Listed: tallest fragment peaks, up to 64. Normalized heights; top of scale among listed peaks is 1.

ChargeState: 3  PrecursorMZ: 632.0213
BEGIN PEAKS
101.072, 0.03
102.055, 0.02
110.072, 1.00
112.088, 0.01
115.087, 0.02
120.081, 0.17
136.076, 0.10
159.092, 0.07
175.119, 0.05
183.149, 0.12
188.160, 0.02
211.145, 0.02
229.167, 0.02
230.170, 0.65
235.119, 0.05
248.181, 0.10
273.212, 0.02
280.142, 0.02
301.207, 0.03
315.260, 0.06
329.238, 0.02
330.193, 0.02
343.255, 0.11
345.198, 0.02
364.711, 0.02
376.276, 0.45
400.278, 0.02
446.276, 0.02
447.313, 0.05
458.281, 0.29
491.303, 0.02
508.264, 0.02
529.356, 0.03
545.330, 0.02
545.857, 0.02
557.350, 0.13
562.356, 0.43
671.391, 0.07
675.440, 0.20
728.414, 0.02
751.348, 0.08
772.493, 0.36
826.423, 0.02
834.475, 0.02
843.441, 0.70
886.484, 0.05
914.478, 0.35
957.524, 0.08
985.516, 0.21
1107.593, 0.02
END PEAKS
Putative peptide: [+229.1629]-IDVNGDAAHPLWK[+229.1629]
Estimated confidence: almost certain
Mods: a TMT 6/10/11-plex tag on the N-terminus and a TMT 6/10/11-plex tag on K13 | Chemical formula: C81[13C]8H138N20[15N]2O23 | Theoretical neutral mass: 1893.0514 Da | Precursor mass error: -4.9 ppm | Bond coverage: 12 of 12 | Protein: Glutathione peroxidase (gpx4b, A0A8M1N743) | Protein positions: 127-139 | Protein's organism: Danio rerio | Neutral mass: 1893.042 Da | Residues the ladder does not order: none
Matched peaks:
376.276 y1
562.356 y2
675.440 y3
772.493 y4
343.255 b1
458.281 b2
557.350 b3
671.391 b4
728.414 b5
843.441 b6
914.478 b7
985.516 b8
545.330 y2-NH3
315.260 a1
529.356 a3
886.484 a7
957.524 a8
183.149 int. PL-CO
211.145 int. PL
235.119 int. HP
280.142 int. AAH
110.072 imm H
159.092 imm W
230.170 intact tag

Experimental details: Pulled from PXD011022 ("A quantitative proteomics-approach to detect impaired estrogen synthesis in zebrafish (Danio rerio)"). Source organism: Danio rerio. Recorded for this sample: material: testis; time: 21 days exposure. The proteins were cleaved with trypsin. These spectra were measured on Q Exactive.